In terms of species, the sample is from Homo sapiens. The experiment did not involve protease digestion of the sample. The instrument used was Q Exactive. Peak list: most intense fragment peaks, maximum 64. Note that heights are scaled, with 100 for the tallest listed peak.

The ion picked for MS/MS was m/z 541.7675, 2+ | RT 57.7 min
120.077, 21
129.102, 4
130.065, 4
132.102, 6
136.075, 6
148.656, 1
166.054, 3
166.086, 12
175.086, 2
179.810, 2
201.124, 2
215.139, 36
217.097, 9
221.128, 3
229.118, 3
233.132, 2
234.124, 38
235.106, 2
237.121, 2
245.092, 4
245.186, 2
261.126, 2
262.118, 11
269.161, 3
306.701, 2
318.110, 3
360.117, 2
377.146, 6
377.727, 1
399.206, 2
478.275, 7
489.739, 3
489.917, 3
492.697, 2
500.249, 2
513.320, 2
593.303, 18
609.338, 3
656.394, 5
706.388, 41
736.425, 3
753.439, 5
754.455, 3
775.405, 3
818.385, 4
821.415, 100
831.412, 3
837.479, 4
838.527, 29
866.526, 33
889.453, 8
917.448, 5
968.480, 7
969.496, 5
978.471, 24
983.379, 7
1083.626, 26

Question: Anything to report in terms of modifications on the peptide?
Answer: No, there is none to report.

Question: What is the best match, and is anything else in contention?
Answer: NFDLDRGVF
How sure: secure, 99%
Not ruled out: -

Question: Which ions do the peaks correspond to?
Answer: 166.086: y1; 478.275: y4; 593.303: y5; 706.388: y6; 821.415: y7; 968.480: y8; 262.118: b2; 377.146: b3; 818.385: b7; 917.448: b8; 245.092: b2-NH3; 360.117: b3-NH3; 234.124: a2; 889.453: a8; 201.124: internal DL-CO; 229.118: internal DL; 500.249: internal DLDR